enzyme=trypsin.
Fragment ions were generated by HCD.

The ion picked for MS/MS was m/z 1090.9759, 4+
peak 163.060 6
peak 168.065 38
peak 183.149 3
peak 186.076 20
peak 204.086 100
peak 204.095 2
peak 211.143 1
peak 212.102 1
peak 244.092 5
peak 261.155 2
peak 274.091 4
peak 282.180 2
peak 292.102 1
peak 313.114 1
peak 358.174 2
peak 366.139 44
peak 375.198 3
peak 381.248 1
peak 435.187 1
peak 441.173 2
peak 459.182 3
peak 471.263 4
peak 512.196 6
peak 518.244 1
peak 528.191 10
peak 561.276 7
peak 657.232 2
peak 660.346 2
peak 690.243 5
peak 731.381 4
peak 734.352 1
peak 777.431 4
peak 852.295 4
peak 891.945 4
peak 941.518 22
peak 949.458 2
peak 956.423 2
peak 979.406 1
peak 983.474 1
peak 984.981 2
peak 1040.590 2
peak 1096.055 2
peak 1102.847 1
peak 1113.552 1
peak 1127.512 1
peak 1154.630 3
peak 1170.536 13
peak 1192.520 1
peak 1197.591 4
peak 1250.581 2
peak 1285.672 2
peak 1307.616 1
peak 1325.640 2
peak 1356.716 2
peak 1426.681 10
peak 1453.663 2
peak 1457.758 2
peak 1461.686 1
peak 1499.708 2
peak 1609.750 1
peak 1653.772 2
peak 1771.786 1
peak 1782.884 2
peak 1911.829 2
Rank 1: FTADMLQNC(+57.02)SGLADPNFGFEEGKPC(+57.02)FIIK plus an N-glycan near 1054 Da; its composition is open
Confidence: 0.90
Also possible: none
Observed mass: 4359.874 Da
Assigned peaks: 204.086 = ox HexNAc, 366.139 = ox HexHexNAc, 168.065 = ox HexNAc-2H2O, 186.076 = ox HexNAc-H2O, 1170.536 = Y1+++, 528.191 = ox Hex2HexNAc, 891.945 = y15++, 777.431 = y6, 1782.884 = y15, 1250.581 = y22++, 949.458 = y16++, 1653.772 = Y0++, 984.981 = y17++, 1113.552 = y20++, 212.102 = internal PN, 1102.847 = Y0+++, 518.244 = internal PC(+57.02)FI, 435.187 = b4